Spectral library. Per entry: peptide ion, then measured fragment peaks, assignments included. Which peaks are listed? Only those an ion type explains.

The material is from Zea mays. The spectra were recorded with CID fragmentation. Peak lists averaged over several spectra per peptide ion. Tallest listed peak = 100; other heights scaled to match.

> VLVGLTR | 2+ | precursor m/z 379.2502
(276.164,3%)[y2] (372.215,2%)[y3-NH3]
(429.243,5%)[y4-NH3] (446.263,54%)[y4]
(527.330,5%)[y5-H2O] (528.304,13%)[y5-NH3]
(545.332,100%)[y5] (658.415,31%)[y6]
Confidence in the match: 98%

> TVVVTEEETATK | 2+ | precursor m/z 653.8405
(201.120,11%)[b2] (300.185,27%)[b3]
(399.254,8%)[b4] (420.237,7%)[y4]
(500.300,5%)[b5] (544.767,8%)[y10-H2O^2]
(549.277,7%)[y5] (553.774,8%)[y10^2]
(644.824,5%)[p-H2O^2] (678.320,17%)[y6]
(789.350,5%)[y7-H2O] (807.361,32%)[y7]
(890.395,7%)[y8-H2O] (908.406,100%)[y8]
(1007.473,70%)[y9] (1106.542,63%)[y10]
Confidence in the match: 99%